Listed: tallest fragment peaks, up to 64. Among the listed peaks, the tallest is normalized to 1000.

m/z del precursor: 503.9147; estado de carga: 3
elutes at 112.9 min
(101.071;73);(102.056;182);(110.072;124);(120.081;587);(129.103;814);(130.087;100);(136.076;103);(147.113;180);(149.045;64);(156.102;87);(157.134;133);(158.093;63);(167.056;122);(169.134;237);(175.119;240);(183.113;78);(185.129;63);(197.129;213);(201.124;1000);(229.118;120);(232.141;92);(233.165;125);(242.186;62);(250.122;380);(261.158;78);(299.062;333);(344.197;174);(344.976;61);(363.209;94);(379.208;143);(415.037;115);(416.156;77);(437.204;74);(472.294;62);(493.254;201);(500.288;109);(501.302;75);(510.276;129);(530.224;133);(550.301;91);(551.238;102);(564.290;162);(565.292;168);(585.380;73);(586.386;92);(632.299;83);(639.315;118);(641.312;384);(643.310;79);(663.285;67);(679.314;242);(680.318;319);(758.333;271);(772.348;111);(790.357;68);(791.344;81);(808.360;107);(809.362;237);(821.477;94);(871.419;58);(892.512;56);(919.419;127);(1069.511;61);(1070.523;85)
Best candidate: DIEREDIEFICK
Conf.: very strong, 99%
Modifications: none
Theoretical neutral mass: 1508.7181 Da
From protein: T-complex protein 1 subunit delta (CCT4, P50991)
Stretches of unproven order: D1-I2, E3-E5
Annotation: 102.056 (imm(E)) | 120.081 (imm(F)) | 129.103 (y1-H2O) | 130.087 (y1-NH3) | 147.113 (y1) | 201.124 (a2) | 229.118 (b2) | 250.122 (y2) | 363.209 (y3) | 493.254 (y4-NH3) | 510.276 (y4) | 530.224 (internal ERED) | 639.315 (y5) | 641.312 (y10 2+) | 643.310 (b5) | 758.333 (b6) | 871.419 (b7)

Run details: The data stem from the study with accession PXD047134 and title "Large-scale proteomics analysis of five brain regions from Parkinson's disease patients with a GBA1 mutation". The analysed material came from Homo sapiens. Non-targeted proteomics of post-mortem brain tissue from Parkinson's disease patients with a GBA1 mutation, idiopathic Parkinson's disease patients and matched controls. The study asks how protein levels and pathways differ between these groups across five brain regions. The sample: material: brain tissue; clinical group: idiopathic Parkinson's disease. The peptides come from proteins digested with trypsin. How were the spectra acquired? On Q Exactive HF, using HCD.